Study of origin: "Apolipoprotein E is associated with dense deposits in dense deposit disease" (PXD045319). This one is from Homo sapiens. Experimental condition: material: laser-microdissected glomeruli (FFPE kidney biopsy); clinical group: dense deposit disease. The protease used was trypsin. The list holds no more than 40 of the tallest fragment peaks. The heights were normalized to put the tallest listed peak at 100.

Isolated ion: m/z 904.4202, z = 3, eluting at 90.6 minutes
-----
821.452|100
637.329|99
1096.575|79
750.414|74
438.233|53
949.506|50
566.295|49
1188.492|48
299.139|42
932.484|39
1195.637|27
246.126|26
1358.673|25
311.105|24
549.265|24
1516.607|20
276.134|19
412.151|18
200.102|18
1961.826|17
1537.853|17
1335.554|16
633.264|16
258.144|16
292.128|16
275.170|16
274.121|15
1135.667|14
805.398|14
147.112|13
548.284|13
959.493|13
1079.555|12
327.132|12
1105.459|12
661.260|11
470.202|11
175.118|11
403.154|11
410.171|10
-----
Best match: YYGGGYGSTQATFM[Dioxidation]VFQALAQYQK
Confidence: 90%
Other contenders: none found
PTMs: dioxidation on M14
Elemental formula: C124H175N29O38S
Cleavages seen: 14 of 23
Observed mass: 2710.239 Da
Residues whose order the peaks leave open: G3-Y6, G7-A11, T12-F13
Annotated peaks:
147.112: y(1)
200.102: internal QA
258.144: y(2)-NH3
275.170: y(2)
276.134: internal FQ
292.128: internal QY
299.139: a(2)
311.105: internal FM[Dioxidation]
327.132: b(2)
410.171: internal FM[Dioxidation]V
412.151: internal TFM[Dioxidation]
438.233: y(3)
548.284: y(4)-H2O
549.265: y(4)-NH3
566.295: y(4)
633.264: a(6)
637.329: y(5)
661.260: b(6)
750.414: y(6)
821.452: y(7)
932.484: y(8)-NH3
949.506: y(8)
1079.555: y(9)-NH3
1096.575: y(9)
1105.459: b(11)
1188.492: b(12)-H2O
1195.637: y(10)
1335.554: b(13)-H2O
1358.673: y(11)
1516.607: b(14)
1961.826: b(18)